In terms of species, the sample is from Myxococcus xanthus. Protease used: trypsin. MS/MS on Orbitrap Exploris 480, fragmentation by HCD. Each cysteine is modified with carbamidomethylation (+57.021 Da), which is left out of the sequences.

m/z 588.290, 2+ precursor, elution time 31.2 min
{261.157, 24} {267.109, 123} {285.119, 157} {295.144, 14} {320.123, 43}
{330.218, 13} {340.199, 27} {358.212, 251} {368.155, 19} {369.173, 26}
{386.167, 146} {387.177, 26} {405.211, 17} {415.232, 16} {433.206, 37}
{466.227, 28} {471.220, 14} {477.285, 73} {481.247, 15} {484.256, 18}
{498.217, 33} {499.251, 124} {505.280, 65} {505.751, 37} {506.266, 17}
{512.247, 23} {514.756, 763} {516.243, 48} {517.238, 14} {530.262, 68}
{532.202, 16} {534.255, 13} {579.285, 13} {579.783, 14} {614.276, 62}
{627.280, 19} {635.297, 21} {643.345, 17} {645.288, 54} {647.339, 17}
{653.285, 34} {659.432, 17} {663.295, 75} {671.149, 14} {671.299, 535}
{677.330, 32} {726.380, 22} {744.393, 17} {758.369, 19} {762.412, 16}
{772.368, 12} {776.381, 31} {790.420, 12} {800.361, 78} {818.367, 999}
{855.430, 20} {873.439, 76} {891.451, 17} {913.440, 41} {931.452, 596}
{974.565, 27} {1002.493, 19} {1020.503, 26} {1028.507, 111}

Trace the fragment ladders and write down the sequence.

The neutral mass is 1174.565 Da for the 2+ precursor at m/z 588.290.

y series, read from the C-terminus, starting from water plus a proton (19.018):
y2 285.119: +266.101 = tentatively E + H, order unknown
y3 386.167: +101.048 = T
y4 499.251: +113.084 = L/I
y5 614.276: +115.025 = D
y6 671.299: +57.023 = G
y7 818.367: +147.068 = F
y8 931.452: +113.085 = L/I
y9 1028.507: +97.055 = P
MH+ minus the last y ion: 147.07 = F

The b series is read from the N-terminus and starts from a proton (1.007):
b? 358.212: +357.205 = a gap of unknown composition
b? 505.280: +147.068 = F
b? 677.330: +172.050 = tentatively D + G, order unknown
b? 790.420: +113.090 = L/I
b? 1020.503: +230.083 = tentatively E + T, order unknown
What is left from the last b ion to MH+ less water: 137.06 = H

Between the cleavages of b 1020.503 and y 285.119, by the precursor mass: 129.04 = E

With a calculated mass of 1174.566 Da, FPLFGDLTEH is the matched peptide. These steps cannot tell L from I.

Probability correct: 99%
Peak identities:
mz,ion
267.109,y2-H2O
285.119,y2
320.123,internal FGD
330.218,a3
340.199,b3-H2O
358.212,b3
368.155,y3-H2O
386.167,y3
415.232,internal PLFG
433.206,internal LFGD
466.227,y8²⁺
477.285,a4
499.251,y4
505.280,b4
505.751,y9-H2O²⁺
514.756,y9²⁺
530.262,internal PLFGD
579.285,precursor-H2O²⁺
579.783,precursor-H2O²⁺ M+1
614.276,y5
643.345,internal PLFGDL
653.285,y6-H2O
671.299,y6
677.330,b6
790.420,b7
800.361,y7-H2O
818.367,y7
913.440,y8-H2O
931.452,y8
1002.493,b9-H2O
1020.503,b9
1028.507,y9